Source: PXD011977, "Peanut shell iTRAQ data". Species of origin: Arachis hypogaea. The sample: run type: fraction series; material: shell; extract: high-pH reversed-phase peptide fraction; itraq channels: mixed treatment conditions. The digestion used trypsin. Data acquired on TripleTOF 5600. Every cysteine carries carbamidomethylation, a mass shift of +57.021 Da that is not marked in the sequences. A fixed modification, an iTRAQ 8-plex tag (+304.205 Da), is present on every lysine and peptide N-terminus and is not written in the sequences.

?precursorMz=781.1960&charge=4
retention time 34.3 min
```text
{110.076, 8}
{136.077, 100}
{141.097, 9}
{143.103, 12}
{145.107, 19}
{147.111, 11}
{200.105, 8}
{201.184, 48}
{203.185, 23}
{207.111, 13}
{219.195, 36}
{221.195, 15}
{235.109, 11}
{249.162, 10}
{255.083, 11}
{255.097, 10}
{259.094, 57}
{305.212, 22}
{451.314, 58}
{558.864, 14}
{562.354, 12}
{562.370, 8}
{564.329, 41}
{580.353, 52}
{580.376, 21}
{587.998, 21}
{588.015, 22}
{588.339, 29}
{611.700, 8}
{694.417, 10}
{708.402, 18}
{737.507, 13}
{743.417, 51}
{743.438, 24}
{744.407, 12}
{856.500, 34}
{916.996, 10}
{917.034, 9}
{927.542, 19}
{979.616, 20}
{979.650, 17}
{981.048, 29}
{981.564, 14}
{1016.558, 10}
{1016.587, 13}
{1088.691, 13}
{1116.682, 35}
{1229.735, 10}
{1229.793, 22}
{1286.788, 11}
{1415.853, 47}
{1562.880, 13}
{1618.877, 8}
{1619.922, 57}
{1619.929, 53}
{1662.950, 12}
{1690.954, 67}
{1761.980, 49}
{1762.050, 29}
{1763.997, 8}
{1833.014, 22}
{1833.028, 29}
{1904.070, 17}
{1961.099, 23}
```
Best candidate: KLEHLGEFGAAAAGAYALYEK
Assignment confidence: near certain
Close rivals: none
Formula: C123[13C]21H225N34[15N]3O39
Backbone bonds with an ion: 19 of 20
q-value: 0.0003
Neutral mass: 3120.755 Da
Peak identities:
mz,ion
136.077,Imm-Y
305.212,cleaved tag
451.314,y1
558.864,b4 2+
562.354,y2-H2O
564.329,b10 3+
580.353,y2
588.015,b11 3+
737.507,b1
743.417,y3
856.500,y4
917.034,b12 2+
927.542,y5
979.650,b3
981.048,b14 2+
1016.587,b15 2+
1088.691,a4
1116.682,b4
1229.793,b5
1286.788,b6
1415.853,b7
1562.880,b8
1619.929,b9
1690.954,b10
1761.980,b11
1833.028,b12
1904.070,b13
1961.099,b14